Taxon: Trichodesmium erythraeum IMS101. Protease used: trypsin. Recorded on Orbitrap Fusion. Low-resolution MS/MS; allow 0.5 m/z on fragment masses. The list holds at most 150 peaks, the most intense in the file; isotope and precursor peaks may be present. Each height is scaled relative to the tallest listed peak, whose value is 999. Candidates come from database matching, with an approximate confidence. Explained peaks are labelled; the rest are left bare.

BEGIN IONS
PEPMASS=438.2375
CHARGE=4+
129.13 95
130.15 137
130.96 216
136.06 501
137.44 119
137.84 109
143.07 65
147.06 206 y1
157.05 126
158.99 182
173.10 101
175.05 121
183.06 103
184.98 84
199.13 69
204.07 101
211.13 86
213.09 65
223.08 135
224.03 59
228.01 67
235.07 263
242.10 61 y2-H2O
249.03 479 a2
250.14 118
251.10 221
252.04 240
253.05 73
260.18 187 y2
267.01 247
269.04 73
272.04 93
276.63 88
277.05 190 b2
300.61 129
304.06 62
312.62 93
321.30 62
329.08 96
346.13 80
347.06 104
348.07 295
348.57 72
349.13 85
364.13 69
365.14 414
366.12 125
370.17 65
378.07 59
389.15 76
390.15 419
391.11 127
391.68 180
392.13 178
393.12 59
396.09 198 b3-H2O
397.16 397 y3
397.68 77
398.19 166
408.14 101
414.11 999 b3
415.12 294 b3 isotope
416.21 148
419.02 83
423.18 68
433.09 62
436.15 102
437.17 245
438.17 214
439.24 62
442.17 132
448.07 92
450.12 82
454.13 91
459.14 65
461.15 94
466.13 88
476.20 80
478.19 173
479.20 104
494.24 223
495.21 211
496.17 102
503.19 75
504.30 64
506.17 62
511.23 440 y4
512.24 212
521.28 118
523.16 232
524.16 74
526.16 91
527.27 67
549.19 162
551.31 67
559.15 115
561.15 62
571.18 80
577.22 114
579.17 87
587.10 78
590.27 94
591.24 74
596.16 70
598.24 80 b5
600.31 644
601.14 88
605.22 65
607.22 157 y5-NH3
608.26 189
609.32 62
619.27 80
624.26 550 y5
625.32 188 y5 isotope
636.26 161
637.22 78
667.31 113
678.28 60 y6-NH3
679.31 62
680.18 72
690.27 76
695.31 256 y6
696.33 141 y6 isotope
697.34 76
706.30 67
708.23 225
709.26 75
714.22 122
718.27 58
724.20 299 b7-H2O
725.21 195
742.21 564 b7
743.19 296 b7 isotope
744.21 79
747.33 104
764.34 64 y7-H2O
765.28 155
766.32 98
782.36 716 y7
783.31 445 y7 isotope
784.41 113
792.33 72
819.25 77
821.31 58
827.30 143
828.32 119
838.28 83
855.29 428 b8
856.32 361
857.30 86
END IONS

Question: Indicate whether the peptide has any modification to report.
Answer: No, there is none to report.

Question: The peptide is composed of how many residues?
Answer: Residues: 16.

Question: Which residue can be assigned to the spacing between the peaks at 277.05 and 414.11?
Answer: Here the gap is 137.06, a match for histidine (H) with its residue mass of 137.06.

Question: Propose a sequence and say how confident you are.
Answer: FEHPSSGLISALNHLK
ID confidence: high

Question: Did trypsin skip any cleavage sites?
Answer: Missed cleavages: none.

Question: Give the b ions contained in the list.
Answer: b2, b3, b5, b7 and b8.

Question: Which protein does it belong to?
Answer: Nitroreductase domain-containing protein (Tery_2359, Q112J5), residues 44 to 59.